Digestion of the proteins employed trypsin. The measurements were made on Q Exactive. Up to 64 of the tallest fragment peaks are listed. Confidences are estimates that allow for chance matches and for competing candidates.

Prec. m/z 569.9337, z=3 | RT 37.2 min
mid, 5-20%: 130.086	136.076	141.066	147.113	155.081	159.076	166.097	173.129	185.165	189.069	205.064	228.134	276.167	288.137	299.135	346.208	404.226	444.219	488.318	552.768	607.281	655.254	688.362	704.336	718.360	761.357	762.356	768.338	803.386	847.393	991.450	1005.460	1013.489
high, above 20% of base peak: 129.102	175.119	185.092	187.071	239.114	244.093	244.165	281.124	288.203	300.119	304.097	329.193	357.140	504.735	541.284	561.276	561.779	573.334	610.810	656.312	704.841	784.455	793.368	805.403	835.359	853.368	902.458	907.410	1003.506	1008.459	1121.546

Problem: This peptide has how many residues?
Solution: 15 residues.

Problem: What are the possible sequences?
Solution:
1) [Acetyl]-AADGMVLTNHDHQTR	99%

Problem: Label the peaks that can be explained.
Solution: 175.119 is y1, 185.092 is b2, 244.093 is int(ADG), 276.167 is y2, 288.137 is int(GMV), 300.119 is b3, 304.097 is int(DGM), 357.140 is b4, 404.226 is y3, 504.735 is y8²⁺, 541.284 is y4, 552.768 is y9-NH3²⁺, 561.276 is y9²⁺, 561.779 is y9²⁺ iso1, 610.810 is y10²⁺, 656.312 is y5, 704.841 is y12²⁺, 762.356 is y13²⁺, 793.368 is y6, 907.410 is y7, 1008.459 is y8, 1121.546 is y9
Probably mixed in: IFRDGEETGPYDGPR [z=3] - 329.193 is y3, 444.219 is y4, 607.281 is y5, 704.336 is y6, 761.357 is y7, 847.393 is b7, 991.450 is y9, 1005.460 is b9